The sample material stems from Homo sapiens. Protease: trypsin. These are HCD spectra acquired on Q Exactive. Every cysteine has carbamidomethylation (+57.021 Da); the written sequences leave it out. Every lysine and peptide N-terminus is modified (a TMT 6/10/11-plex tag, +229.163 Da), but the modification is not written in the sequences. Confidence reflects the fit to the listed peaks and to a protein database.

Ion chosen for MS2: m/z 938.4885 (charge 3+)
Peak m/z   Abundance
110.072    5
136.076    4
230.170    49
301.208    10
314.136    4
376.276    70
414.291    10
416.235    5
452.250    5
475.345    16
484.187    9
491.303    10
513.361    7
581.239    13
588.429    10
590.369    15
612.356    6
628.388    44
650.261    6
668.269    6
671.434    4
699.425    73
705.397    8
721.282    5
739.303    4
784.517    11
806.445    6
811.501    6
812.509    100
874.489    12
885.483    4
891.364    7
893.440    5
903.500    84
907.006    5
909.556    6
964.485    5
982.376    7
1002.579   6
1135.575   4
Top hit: AIVDALPPPCESACTVPTDVDK (prob. 0.99)
Modifications: only the fixed ones | Formula: C116[13C]8H203N27[15N]2O40S2 | Precursor error: +1.6 ppm | Taxon: Homo sapiens | Neutral mass: 2812.444 Da | Order taken from the database: P8-V16
Peak identities: y1 (376.276), y2 (491.303), y3 (590.369), y4 (705.397), y5 (806.445), y6 (903.500), y6^2+ (452.250), b1 (301.208), b2 (414.291), b3 (513.361), b4 (628.388), b5 (699.425), b6 (812.509), b7 (909.556), y6-H2O (885.483), a5 (671.434), a6 (784.517), internal PTD (314.136), internal PPCE (484.187), internal PPPCE (581.239), internal PPPCES (668.269), tag ion (230.170)